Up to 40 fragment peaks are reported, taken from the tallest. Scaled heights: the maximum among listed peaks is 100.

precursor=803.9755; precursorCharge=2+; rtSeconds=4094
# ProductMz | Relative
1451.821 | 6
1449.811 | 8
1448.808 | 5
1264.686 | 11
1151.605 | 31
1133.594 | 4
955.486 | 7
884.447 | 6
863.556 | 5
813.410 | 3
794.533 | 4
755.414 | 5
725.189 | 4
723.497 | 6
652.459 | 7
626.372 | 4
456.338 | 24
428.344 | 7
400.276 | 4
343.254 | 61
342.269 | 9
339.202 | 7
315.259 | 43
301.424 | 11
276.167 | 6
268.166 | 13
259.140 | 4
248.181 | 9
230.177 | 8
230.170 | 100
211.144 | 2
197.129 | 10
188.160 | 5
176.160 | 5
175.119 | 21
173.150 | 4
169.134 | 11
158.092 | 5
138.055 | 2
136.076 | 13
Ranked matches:
  [TMT6plex]-ILPVAASYSTVTR	secure
Calculated mass: 1605.9293 Da
Precursor mass error: +4.4 ppm
Intensity explained: 82%
Backbone bonds with an ion: 7 of 12
From protein: Gamma-tubulin complex component 2 (Tubgcp2, Q921G8)
Neutral mass: 1605.936 Da
Order not shown by the fragments: P3-V4, S7-V11
Peaks accounted for: 175.119 = y1; 276.167 = y2; 813.410 = y7; 884.447 = y8; 955.486 = y9; 1151.605 = y11; 1264.686 = y12; 343.254 = b1; 456.338 = b2; 652.459 = b4; 723.497 = b5; 794.533 = b6; 158.092 = y1-17; 259.140 = y2-17; 1133.594 = y11-18; 863.556 = b7-18; 315.259 = a1; 428.344 = a2; 169.134 = internal-PV-28; 197.129 = internal-PV; 211.144 = internal-LP; 268.166 = internal-PVA; 339.202 = internal-PVAA; 136.076 = immonium Y; 230.170 = intact tag

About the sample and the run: Species of origin: Mus musculus. Sample conditions: run type: fraction series; material: hippocampus; time: 12 months of age; extract: RIPA-insoluble fraction (8 M urea, 2% SDS); tmt mix: wild type and N40K transgenic; fraction: 32. enzyme=trypsin. The fragmentation method was HCD, and the measurements were made on Q Exactive HF.